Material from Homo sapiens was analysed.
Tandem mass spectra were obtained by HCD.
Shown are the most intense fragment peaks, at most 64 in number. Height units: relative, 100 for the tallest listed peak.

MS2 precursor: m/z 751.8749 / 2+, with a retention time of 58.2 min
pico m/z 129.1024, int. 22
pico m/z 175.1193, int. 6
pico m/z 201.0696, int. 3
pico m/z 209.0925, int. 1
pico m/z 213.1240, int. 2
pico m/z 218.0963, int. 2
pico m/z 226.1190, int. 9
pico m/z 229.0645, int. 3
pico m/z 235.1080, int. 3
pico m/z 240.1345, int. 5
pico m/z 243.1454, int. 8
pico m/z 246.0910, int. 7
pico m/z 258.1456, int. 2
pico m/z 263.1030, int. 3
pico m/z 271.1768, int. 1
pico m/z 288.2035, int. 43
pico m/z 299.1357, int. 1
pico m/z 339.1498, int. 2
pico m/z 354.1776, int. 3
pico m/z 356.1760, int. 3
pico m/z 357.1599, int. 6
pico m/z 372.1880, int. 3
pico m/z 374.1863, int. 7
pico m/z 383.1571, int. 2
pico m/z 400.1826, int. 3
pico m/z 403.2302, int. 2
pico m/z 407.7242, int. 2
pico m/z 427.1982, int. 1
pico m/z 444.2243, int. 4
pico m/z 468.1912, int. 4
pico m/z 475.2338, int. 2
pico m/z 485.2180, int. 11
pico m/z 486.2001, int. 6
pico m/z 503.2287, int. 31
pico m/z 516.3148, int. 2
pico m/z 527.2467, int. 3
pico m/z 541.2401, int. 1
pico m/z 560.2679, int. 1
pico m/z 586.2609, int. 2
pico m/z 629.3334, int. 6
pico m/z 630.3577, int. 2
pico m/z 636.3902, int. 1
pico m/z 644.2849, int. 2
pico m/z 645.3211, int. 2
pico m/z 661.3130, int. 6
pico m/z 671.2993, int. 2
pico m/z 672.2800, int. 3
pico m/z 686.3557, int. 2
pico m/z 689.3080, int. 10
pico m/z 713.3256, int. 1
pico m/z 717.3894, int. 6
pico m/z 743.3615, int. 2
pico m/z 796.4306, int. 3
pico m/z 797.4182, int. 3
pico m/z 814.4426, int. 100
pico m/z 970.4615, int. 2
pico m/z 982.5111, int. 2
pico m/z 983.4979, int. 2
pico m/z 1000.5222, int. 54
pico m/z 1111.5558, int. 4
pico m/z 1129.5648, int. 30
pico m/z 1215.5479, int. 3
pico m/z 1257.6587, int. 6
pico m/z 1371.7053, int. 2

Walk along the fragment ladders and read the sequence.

The neutral mass of the precursor (m/z 751.8749, 2+) is 1501.735 Da.

y ions read from the C-terminal end; the starting point is water plus a proton (19.018):
y1 175.1193: +156.1015 = R
y2 288.2035: +113.0842 = L/I
y3 403.2302: +115.0267 = D
y4 516.3148: +113.0846 = L/I
y5 630.3577: +114.0429 = N
y6 717.3894: +87.0317 = S
y7 814.4426: +97.0532 = P
y8 1000.5222: +186.0796 = W
y9 1129.5648: +129.0426 = E
y10 1257.6587: +128.0939 = K
y11 1371.7053: +114.0466 = N
MH+ exceeds the last y ion by 131.04, corresponding to M

Take a proton (1.007) as the start and read the b series from the N-terminus:
b2 246.0910: +245.0837 = perhaps M + N (order unknown)
b3 374.1863: +128.0953 = K
b4 503.2287: +129.0424 = E
b5 689.3080: +186.0793 = W
b 1215.5479: +526.2399 = a gap, not read here
Interval from the last b ion to the full peptide (MH+ less H2O): 269.18 = perhaps L/I + R (order unknown)

Assigned peptide MNKEWPSNLDLR, theoretical mass 1501.735 Da. The masses do not tell L from I, so that choice is not read from the ladders.

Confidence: 99%
Fragment annotation: 175.1193 is y1 | 288.2035 is y2 | 403.2302 is y3 | 516.3148 is y4 | 630.3577 is y5 | 717.3894 is y6 | 814.4426 is y7 | 407.7242 is y7++ | 1000.5222 is y8 | 1129.5648 is y9 | 1257.6587 is y10 | 629.3334 is y10++ | 1371.7053 is y11 | 686.3557 is y11++ | 246.0910 is b2 | 374.1863 is b3 | 503.2287 is b4 | 689.3080 is b5 | 1215.5479 is b10 | 271.1768 is y2-NH3 | 796.4306 is y7-H2O | 797.4182 is y7-NH3 | 982.5111 is y8-H2O | 983.4979 is y8-NH3 | 1111.5558 is y9-H2O | 229.0645 is b2-NH3 | 356.1760 is b3-H2O | 357.1599 is b3-NH3 | 485.2180 is b4-H2O | 486.2001 is b4-NH3 | 671.2993 is b5-H2O | 672.2800 is b5-NH3 | 218.0963 is a2 | 475.2338 is a4 | 661.3130 is a5 | 743.3615 is precursor-NH3++ | 240.1345 is int KE-H2O | 243.1454 is int NK | 258.1456 is int KE | 299.1357 is int PSN | 354.1776 is int NKE-H2O | 372.1880 is int NKE | 444.2243 is int KEW | 527.2467 is int PSNLD